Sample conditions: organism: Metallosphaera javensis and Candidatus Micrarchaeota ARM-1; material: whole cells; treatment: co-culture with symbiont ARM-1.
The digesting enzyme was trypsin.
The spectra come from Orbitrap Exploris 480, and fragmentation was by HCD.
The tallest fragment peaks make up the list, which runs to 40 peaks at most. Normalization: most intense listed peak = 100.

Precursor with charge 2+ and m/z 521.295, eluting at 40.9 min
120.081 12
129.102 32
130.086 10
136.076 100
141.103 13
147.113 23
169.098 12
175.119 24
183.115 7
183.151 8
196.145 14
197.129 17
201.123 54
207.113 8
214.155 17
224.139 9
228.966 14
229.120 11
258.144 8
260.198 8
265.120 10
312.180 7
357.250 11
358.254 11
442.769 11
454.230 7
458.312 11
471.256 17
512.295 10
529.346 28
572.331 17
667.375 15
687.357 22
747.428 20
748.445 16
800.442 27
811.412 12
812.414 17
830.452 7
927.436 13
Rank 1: QIIDFIHR, 0.99
Theoretical neutral mass: 1040.5767 Da
Backbone bonds with an ion: 5 of 7
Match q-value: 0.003
Precursor neutral mass: 1040.575 Da
Order taken from the database: Q1-I2, F5-I6
Assignments: 800.44 -> y6; 175.12 -> y1; 687.36 -> y5; 572.33 -> y4; 214.16 -> a2; 120.08 -> immonium F; 512.30 -> prec-H2O 2+; 224.14 -> b2-H2O; 312.18 -> y2